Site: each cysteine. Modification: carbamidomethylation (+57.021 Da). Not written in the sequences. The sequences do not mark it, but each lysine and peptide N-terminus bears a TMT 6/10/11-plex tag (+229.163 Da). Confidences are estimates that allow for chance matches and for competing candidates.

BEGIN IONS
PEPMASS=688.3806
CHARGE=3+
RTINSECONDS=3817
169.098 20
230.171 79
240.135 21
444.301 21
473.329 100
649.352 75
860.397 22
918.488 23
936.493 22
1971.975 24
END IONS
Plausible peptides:
1. TFGNLSSPAAIMGNPK [uncertain]
Observed mass: 2062.120 Da
Peaks accounted for: 169.098 internal-PA | 230.171 tag ion | 240.135 internal-PAA | 473.329 y2 | 649.352 b4 | 918.488 b7-18 | 936.493 b7

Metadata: Species sampled: Danio rerio. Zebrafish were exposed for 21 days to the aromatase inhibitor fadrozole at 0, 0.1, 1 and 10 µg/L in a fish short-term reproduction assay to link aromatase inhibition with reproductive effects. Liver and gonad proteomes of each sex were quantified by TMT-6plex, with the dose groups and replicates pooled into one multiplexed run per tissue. Sample details: material: testis; time: 21 days exposure. The protein sample was treated with trypsin for digestion. Recorded on Q Exactive.